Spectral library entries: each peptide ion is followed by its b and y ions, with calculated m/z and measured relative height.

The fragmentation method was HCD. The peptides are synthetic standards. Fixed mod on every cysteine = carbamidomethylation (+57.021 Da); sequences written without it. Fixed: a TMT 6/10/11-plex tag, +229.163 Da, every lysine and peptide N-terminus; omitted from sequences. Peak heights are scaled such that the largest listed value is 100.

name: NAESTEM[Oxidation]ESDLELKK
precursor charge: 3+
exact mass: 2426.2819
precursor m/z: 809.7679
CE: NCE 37
1419.85=3 (y8)
1339.55=3 (b10)
1290.80=5 (y7)
1203.77=5 (y6)
1026.51=3 (b14(2+))
1008.45=3 (b7)
861.42=35 (b6)
846.62=16 (y3)
733.53=19 (y2)
732.37=16 (b5)
710.43=11 (y8(2+))
645.91=22 (y7(2+))
631.32=22 (b4)
602.39=11 (y6(2+))
544.88=100 (y5(2+))
544.29=43 (b3)
488.33=14 (y4(2+))
423.81=30 (y3(2+))
415.25=24 (b2)
376.28=46 (y1)
367.27=8 (y2(2+))
344.21=38 (b1)
//

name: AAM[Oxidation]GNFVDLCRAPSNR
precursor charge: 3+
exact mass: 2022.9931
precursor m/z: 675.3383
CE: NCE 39
1051.51=3 (b8)
973.50=4 (y8)
936.48=1 (b7)
925.45=2 (b15(2+))
837.41=4 (b6)
753.37=19 (y13(2+))
740.87=1 (b11(2+))
724.86=2 (y12(2+))
690.34=9 (b5)
667.84=2 (y11(2+))
544.77=4 (y9(2+))
544.28=22 (y5)
519.28=4 (b3)
487.25=100 (y8(2+))
473.25=22 (y4)
430.71=3 (y7(2+))
376.19=3 (y3)
372.24=17 (b2)
350.70=4 (y6(2+))
301.21=19 (b1)
289.16=3 (y2)
237.13=2 (y4(2+))
175.12=33 (y1)
//

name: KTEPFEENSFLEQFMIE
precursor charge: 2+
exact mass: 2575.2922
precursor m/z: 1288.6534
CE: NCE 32
1667.87=5 (b10)
1433.77=4 (b8)
1319.72=7 (b7)
1215.13=4 (b16(2+))
1190.68=7 (b6)
1158.58=13 (b15(2+))
1093.06=41 (b14(2+))
1019.53=100 (b13(2+))
955.50=78 (b12(2+))
890.98=46 (b11(2+))
834.44=47 (b10(2+))
817.52=25 (b3)
760.90=36 (b9(2+))
717.39=9 (b8(2+))
688.48=4 (b2)
587.43=11 (b1)
261.14=7 (y2)
//